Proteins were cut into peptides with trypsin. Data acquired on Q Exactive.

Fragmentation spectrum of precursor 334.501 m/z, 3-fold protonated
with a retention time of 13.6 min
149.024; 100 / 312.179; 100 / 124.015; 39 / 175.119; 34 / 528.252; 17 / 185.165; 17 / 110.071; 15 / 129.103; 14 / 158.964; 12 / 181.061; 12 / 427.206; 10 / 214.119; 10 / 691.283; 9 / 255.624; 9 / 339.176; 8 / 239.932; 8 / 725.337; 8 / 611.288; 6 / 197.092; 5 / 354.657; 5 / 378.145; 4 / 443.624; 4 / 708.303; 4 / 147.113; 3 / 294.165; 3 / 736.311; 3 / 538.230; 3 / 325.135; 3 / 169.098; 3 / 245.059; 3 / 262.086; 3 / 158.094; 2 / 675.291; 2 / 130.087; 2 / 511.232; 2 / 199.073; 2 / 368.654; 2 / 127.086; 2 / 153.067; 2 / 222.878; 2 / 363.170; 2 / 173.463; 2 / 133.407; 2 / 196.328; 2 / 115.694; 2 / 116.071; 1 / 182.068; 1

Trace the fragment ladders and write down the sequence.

The precursor ion at m/z 334.501 carries charge 3+, so its neutral mass is 1000.481 Da.

Reading from the C-terminal end, the y series starts at water plus a proton (19.018):
y1 175.119: +156.101 = R
y2 312.179: +137.060 = H
y3 427.206: +115.027 = D
y4 528.252: +101.046 = T
y5 675.291: +147.039 = M(+15.99)
MH+ - last y ion: 326.20 = a gap, left open

These steps get as far as <gap 326.20>M[Oxidation]TDHR, leaving the gaps open.

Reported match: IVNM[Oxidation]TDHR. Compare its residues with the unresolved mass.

The gap of 326.20 is IVN, calculated 326.195.
Calculated mass 1000.476 Da; observed 1000.481 Da.

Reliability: near certain
Fragment ions: 312.179 y2 | 175.119 y1 | 528.252 y4 | 185.165 a2 | 110.071 imm H | 427.206 y3 | 214.119 int VN | 255.624 y4-H2O^2 | 725.337 y6-CH4SO | 611.288 y5-CH4SO | 294.165 y2-H2O | 262.086 int NM[Oxidation] | 158.094 y1-NH3 | 675.291 y5 | 511.232 y4-NH3